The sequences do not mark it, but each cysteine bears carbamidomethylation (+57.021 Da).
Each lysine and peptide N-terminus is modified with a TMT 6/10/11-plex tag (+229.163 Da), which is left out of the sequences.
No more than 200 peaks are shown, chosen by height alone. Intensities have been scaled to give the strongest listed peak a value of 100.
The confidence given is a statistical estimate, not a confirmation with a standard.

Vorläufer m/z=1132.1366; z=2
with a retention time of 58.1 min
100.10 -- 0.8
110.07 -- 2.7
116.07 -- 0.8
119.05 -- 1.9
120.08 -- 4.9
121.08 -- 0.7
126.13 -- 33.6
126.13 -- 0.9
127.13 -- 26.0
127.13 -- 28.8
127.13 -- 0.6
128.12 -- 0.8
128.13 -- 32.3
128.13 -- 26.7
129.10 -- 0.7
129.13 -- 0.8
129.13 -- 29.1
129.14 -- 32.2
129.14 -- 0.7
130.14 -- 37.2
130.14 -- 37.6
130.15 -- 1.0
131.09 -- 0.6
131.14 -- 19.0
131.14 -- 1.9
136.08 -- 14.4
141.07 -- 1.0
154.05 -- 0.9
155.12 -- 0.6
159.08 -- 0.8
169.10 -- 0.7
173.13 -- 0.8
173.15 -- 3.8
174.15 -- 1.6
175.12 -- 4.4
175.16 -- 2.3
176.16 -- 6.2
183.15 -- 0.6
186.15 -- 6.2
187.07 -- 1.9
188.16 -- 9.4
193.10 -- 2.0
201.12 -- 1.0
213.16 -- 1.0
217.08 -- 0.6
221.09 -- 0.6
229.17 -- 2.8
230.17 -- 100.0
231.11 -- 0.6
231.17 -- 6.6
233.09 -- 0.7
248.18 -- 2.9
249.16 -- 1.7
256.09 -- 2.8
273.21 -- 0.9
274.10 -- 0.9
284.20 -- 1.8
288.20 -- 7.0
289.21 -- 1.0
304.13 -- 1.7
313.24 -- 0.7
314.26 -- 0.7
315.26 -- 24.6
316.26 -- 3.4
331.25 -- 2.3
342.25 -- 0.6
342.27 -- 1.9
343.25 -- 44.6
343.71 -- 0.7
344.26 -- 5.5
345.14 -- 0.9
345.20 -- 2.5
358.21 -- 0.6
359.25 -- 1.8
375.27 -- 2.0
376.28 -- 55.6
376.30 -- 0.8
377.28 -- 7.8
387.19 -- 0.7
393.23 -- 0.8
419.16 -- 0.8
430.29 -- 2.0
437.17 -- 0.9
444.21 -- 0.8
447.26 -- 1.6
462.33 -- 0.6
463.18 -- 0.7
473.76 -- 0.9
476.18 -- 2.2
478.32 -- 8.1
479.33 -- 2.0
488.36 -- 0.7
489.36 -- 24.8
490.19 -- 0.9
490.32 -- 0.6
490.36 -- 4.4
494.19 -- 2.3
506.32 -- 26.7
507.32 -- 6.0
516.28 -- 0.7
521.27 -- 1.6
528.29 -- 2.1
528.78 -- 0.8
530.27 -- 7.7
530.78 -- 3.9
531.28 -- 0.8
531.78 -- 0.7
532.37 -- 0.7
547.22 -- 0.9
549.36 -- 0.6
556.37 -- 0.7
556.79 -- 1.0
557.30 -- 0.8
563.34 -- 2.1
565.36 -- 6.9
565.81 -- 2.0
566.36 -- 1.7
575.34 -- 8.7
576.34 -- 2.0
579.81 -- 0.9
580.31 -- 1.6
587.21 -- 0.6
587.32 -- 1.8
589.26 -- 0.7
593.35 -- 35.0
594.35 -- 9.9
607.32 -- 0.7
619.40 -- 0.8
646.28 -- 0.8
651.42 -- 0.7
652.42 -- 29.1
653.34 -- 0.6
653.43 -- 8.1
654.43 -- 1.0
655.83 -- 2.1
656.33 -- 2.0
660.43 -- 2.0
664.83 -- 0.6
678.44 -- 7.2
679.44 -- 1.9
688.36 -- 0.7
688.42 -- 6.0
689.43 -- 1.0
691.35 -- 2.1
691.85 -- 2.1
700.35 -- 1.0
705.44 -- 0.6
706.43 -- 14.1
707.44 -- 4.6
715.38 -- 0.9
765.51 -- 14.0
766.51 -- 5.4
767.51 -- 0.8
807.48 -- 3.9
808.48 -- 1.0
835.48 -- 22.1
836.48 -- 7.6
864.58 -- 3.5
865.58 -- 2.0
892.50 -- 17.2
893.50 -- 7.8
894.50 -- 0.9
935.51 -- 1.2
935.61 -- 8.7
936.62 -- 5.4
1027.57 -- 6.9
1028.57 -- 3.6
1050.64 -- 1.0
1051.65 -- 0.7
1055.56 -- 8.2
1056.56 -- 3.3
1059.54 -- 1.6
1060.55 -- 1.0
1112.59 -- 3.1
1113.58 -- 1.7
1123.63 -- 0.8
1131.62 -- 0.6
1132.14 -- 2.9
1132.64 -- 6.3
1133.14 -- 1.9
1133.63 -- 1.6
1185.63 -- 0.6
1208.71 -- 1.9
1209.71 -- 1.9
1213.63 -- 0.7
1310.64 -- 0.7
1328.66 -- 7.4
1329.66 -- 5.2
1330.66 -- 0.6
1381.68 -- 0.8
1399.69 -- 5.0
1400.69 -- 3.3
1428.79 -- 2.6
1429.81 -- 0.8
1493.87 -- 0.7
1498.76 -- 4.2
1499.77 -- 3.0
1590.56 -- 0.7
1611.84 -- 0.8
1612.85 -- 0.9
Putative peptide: LYSLEGYGTDAVIYIK [almost certain]
Modifications: only the fixed ones
Chemical formula: C101[13C]8H169N19[15N]2O30
Calculated monoisotopic mass: 2262.2553 Da
Error: +1.5 ppm
Taxon: Mus musculus
Order taken from the database: none
Fragment matches: reporter (126.13) | reporter (126.13) | reporter (127.13) | reporter (127.13) | reporter (127.13) | reporter (128.12) | reporter (128.13) | reporter (128.13) | reporter (129.13) | reporter (129.13) | reporter (129.14) | reporter (129.14) | reporter (130.14) | reporter (130.14) | reporter (130.15) | reporter (131.14) | reporter (131.14) | Y immonium (136.08) | internal GT-H2O (141.07) | internal GT (159.08) | internal SL-CO (173.13) | internal EG (187.07) | internal GY-CO (193.10) | internal SL (201.12) | internal VI (213.16) | internal TD (217.08) | internal GY (221.09) | intact tag (230.17) | intact tag isotope (231.17) | internal GTD-H2O (256.09) | internal GTD (274.10) | internal AVI (284.20) | a1 (315.26) | a1 isotope (316.26) | b1 (343.25) | b1 isotope (344.26) | internal GTDA (345.14) | y1-NH3 (359.25) | y1 (376.28) | y1 isotope (377.28) | internal SLEG (387.19) | internal YGTD (437.17) | internal AVIY (447.26) | a2 (478.32) | a2 isotope (479.33) | y2 (489.36) | y2 isotope (490.36) | b2 (506.32) | b2 isotope (507.32) | a3 (565.36) | a3 isotope (566.36) | b3-H2O (575.34) | b3-H2O isotope (576.34) | b3 (593.35) | b3 isotope (594.35) | y3 (652.42) | y3 isotope (653.43) | y3 2nd isotope (654.43) | a4 (678.44) | a4 isotope (679.44) | b4-H2O (688.42) | b4-H2O isotope (689.43) | b4 (706.43) | b4 isotope (707.44) | y4 (765.51) | y4 isotope (766.51) | y4 2nd isotope (767.51) | a5 (807.48) | a5 isotope (808.48) | b5 (835.48) | b5 isotope (836.48) | y5 (864.58) | y5 isotope (865.58) | b6 (892.50) | b6 isotope (893.50) | b6 2nd isotope (894.50) | y6 (935.61) | y6 isotope (936.62) | a7 (1027.57) | a7 isotope (1028.57) | y7 (1050.64) | y7 isotope (1051.65) | b7 (1055.56) | b7 isotope (1056.56) | b8 (1112.59) | p-NH3 2+ (1123.63) | p 2+ (1132.14) | p 2+ isotope (1132.64) | p 2+ 2nd isotope (1133.14) | p 2+ 3rd isotope (1133.63) | a9 (1185.63) | y9 (1208.71) | y9 isotope (1209.71) | b9 (1213.63) | b10-H2O (1310.64) | b10 (1328.66) | b10 isotope (1329.66) | b10 2nd isotope (1330.66) | b11-H2O (1381.68) | b11 (1399.69) | b11 isotope (1400.69) | y11 (1428.79) | b12 (1498.76) | b12 isotope (1499.77) | b13 (1611.84) | b13 isotope (1612.85)

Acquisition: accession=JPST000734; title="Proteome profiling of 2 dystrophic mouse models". organism=Mus musculus. The sample: strain: C57BL/6 background; material: tibialis anterior muscle; health: mixed: healthy and Duchenne muscular dystrophy models; time: 16 weeks of age; multiplexed genotypes: wild type, mdx, mdx52 (3 mice each); fraction: IEF fraction 39. The digestion used trypsin. Mass spectrometer: Q Exactive. Fragmentation method: HCD.